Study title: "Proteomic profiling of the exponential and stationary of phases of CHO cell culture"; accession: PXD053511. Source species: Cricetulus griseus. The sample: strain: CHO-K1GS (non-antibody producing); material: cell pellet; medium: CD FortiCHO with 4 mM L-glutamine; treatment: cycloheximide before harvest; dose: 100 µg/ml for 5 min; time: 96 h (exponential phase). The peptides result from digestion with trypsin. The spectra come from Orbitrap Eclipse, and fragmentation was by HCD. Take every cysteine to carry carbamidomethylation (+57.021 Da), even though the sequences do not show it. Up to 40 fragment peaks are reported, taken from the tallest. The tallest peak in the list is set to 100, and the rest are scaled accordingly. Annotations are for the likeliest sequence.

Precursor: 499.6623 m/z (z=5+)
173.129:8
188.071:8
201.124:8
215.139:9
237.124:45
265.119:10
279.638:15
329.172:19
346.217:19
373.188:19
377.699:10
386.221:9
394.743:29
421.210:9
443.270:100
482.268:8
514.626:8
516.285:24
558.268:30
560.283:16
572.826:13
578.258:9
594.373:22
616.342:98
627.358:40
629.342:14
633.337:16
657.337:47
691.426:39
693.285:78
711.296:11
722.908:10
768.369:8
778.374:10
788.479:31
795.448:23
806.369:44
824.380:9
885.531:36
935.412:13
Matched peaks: y5+ = 594.373; y6+ +P = 691.426; y6++ = 346.217; y7+ +P = 788.479; y7++ = 394.743; y8+ +P = 885.531; y8++ = 443.270; y13++ = 722.908; y14+++ +P = 514.626; b6+ = 711.296; b7+ +L = 824.380; b5-H2O+ = 578.258; b6-H2O+ = 693.285; b7-H2O+ = 806.369; b8-H2O+ = 935.412; a2+ = 215.139; internal LS-CO = 173.129; internal LS = 201.124; internal EPPP = 421.210; internal PPPEH = 558.268; internal PPEHV = 560.283; internal PPPEHV = 657.337
Possible identities:
#1 ELSHEDLEPPPEHVPPPPRPPK, probability 90%
Modified residues: none; Precursor error: +4.0 ppm; Intensity explained: 60%; Cleavages seen: 8 of 21; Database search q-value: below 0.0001; Order not fixed by the main ion series: E1-D6, P10-V14, P18-K22